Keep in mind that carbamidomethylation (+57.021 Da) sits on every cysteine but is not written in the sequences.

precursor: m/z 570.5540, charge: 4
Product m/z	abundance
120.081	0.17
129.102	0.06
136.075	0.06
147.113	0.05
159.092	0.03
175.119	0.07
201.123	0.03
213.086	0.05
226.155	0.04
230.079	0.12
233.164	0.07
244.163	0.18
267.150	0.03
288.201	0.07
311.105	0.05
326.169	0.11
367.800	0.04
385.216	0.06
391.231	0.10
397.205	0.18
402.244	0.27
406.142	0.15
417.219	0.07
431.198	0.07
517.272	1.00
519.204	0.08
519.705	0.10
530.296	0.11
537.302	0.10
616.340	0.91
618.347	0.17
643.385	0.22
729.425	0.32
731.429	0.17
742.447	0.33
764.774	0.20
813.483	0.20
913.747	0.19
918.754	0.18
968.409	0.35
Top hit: YM[Oxidation]ADKEVDKVLLELVDNIR, probable
Modified residues: oxidation on M2
Calculated mass: 2278.1879 Da
Precursor error: -0.4 ppm
Explained intensity: 48%
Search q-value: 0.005
Peak labels:
175.119,y1 +R
288.201,y2 +I
402.244,y3 +N
517.272,y4 +D
616.340,y5 +V
729.425,y6 +L
311.105,b2 +YM[Oxidation]
968.409,b8
385.216,y3-NH3
230.079,DN internal
136.075,imm. Y

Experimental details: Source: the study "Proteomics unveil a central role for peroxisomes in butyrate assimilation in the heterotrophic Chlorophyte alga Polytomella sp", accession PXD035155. Species of origin: Polytomella sp. SAG 198.80. The digestion used trypsin. Analysis was carried out on Q Exactive HF.